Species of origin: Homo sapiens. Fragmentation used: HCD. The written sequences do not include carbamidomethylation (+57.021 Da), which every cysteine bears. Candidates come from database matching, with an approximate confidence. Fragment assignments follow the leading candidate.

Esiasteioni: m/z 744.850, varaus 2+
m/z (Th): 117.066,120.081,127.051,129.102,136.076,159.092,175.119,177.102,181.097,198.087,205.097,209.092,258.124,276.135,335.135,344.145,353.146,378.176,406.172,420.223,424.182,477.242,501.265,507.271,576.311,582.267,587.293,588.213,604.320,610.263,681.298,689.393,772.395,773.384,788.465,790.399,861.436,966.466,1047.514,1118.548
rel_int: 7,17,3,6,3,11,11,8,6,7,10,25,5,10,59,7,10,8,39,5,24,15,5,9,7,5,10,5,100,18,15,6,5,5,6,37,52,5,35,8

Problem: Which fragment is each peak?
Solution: 604.320 is y5 | 861.436 is y7 | 790.399 is y6 | 1047.514 is y8 | 209.092 is b2-H2O | 424.182 is b5-H2O | 610.263 is b6-H2O | 120.081 is imm F | 681.298 is b7-H2O | 175.119 is y1 | 159.092 is imm W | 205.097 is internal GF | 353.146 is b4-H2O | 276.135 is internal FQ | 587.293 is y5-NH3 | 507.271 is y4 | 1118.548 is y9 | 177.102 is internal GF-CO | 258.124 is internal AW

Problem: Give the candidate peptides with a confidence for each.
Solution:
* EPGSAWAWPGFQR	90%

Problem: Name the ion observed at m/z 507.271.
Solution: m/z 507.271 is y4: the last 4 residues (GFQR), charge 1+.

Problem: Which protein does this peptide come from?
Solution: Torsin-3A (TOR3A, Q9H497), residues 35 to 47.

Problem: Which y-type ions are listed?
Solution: y1, y4, y5, y6, y7, y8 and y9.